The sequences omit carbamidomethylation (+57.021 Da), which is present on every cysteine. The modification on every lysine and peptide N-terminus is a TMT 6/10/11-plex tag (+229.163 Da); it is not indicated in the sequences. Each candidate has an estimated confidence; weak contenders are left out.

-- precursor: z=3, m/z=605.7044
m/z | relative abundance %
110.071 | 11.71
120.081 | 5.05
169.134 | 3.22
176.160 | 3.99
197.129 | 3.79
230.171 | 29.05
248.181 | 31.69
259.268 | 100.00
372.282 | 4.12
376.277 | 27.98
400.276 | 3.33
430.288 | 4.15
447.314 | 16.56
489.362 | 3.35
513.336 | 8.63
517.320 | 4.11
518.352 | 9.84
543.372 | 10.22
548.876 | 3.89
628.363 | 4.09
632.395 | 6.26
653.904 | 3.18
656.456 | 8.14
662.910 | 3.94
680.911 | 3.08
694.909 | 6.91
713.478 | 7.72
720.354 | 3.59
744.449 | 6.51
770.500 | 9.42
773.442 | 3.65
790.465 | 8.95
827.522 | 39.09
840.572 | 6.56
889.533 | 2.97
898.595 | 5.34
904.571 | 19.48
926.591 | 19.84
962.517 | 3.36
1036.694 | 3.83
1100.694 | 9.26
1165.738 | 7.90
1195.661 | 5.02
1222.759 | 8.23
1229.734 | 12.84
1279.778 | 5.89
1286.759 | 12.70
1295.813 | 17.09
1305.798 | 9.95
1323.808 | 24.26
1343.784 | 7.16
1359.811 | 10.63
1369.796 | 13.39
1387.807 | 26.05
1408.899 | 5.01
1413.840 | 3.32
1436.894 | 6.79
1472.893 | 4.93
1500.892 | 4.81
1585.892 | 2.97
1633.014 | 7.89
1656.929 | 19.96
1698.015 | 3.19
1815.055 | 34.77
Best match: VTIIGGGVVGTNAAK
ID confidence: 0.90
Chemical formula: C75[13C]8H145N19[15N]2O23 | Monoisotopic mass: 1814.1031 Da | Matched intensity: 29% | Cleavages seen: 12 of 14 | Protein match: Alanine dehydrogenase (ald, Q08352) | Protein positions: 169-183 | Species: Bacillus subtilis | Residues whose order the peaks leave open: V1-T2, G10-T11
Assigned peaks: whole tag 230.171; y1 376.277; b2 430.288; y2 447.314; y3 518.352; b3 543.372; y12-NH3 2+ 628.363; y4 632.395; b4 656.456; b5 713.478; b6 770.500; y6-NH3 773.442; y6 790.465; b7 827.522; y7 889.533; a8 898.595; b8 926.591

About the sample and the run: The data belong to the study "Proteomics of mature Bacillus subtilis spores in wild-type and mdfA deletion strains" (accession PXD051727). The sample under study is from Bacillus subtilis PY79. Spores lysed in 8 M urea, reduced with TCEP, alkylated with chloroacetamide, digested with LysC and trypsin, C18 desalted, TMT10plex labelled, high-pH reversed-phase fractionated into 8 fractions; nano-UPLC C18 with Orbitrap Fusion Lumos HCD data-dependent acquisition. Sample details: strain: PY79; material: mature spores; extract: high pH reversed-phase peptide fraction; fraction: 7. Digested with trypsin.